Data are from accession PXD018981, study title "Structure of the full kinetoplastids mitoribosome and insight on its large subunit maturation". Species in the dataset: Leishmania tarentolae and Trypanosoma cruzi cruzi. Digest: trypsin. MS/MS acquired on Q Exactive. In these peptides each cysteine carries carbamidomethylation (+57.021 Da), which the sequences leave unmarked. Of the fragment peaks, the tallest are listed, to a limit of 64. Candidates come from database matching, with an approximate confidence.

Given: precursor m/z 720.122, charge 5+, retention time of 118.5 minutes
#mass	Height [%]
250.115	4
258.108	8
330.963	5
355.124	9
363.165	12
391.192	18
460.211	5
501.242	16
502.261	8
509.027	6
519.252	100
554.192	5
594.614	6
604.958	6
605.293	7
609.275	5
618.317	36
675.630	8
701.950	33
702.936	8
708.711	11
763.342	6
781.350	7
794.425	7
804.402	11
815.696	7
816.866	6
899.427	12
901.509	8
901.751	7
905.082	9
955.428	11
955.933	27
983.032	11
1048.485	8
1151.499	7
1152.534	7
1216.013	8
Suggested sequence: AYQENYDPTTYSTKHTMEHFAYNWVQTDR (90%)
PTMs: none
Elemental formula: C160H222N42O52S
Monoisotopic mass: 3595.5739 Da
Explained intensity: 47%
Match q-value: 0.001
Measured neutral mass: 3595.574 Da
Stretches of unproven order: A1-Q3, E4-D7, P8-F20, A21-N23, T27-R29
Peak identities: 391.192 y3; 519.252 y4; 618.317 y5; 804.402 y6; 1152.534 y9; 905.082 y22^3; 363.165 b3; 815.696 b20^3; 501.242 y4-H2O; 258.108 int. QE